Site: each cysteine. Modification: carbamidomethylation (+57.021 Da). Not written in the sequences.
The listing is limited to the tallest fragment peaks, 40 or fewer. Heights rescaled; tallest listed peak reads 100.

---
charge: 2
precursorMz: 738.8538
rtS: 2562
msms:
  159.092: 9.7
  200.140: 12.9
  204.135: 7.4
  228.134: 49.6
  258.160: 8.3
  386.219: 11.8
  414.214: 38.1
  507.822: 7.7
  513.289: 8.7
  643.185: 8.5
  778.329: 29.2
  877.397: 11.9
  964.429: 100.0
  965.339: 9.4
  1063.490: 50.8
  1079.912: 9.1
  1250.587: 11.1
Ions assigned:
778.329: y6
877.397: y7 +V
964.429: y8 +S
1063.490: y9 +V
228.134: b2 +K(+27.99)A
414.214: b3 +W
513.289: b4 +V
200.140: a2
386.219: a3
159.092: W immonium
Sequence: K(+27.99)AWVSVTNNCNR (0.40)
Measured neutral mass: 1475.693 Da

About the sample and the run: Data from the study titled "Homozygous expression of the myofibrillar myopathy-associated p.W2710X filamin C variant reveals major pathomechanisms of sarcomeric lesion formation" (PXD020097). The sample was taken from Mus musculus. The study examines homozygous knock-in mice carrying the myofibrillar myopathy-associated filamin C p.W2711X truncation to uncover mechanisms of sarcomeric lesion formation. Type I and type II fibers were laser-microdissected from soleus muscle of homozygous and wild-type mice and compared by label-free spectral-counting proteomics. Laser microdissection of type I and II soleus fiber sarcoplasm; formic acid lysis, reduction/alkylation, tryptic digestion; ~200 ng peptides on UltiMate 3000 nano LC coupled to Q Exactive, label-free DDA; Mascot search, spectral counting. Conditions of this sample: material: soleus muscle fiber sarcoplasm, laser-microdissected; extract: tryptic digest. The peptides result from digestion with trypsin. Instrument of acquisition: Q Exactive.